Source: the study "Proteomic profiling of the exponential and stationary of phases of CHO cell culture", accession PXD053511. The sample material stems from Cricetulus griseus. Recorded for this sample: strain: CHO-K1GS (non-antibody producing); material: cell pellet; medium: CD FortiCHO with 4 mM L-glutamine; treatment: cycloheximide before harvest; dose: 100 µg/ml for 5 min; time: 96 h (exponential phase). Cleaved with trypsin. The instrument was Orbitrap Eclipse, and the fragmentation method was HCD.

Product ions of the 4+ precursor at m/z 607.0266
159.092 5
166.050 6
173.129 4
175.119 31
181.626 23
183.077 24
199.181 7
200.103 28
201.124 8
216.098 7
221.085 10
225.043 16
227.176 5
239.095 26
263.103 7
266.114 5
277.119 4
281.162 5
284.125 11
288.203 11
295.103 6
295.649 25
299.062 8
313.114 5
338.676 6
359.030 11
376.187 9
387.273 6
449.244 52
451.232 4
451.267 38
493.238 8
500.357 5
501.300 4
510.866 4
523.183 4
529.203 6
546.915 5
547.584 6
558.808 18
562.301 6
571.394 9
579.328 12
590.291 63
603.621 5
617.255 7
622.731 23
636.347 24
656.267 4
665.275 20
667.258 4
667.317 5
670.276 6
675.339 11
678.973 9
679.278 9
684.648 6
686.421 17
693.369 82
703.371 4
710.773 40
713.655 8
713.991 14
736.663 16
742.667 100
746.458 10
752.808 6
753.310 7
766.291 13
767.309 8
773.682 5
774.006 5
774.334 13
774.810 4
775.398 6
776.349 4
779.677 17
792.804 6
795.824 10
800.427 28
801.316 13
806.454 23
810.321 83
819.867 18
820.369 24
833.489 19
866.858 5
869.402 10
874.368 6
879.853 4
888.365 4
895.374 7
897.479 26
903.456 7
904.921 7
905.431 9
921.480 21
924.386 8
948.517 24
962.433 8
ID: AQSSQDAVSSMNLFDLGGQYLR, carrying a calcium ion in place of two protons (+37.947 Da) at an undetermined site 90%
Peak annotations: y1 at 175.119; y2 at 288.203; y3 at 451.267; y4 at 579.328; y5 at 636.347; y6 at 693.369; y7 at 806.454; y11++ at 667.317; y13++ at 776.349; y14++ at 819.867; y15++ at 869.402; y16++ at 904.921; y17++ at 962.433; b2 at 200.103; b6 at 617.255; y4-NH3 at 562.301; y6-NH3++ at 338.676; b2-NH3 at 183.077; b7-H2O at 670.276; y14++ iso1 at 820.369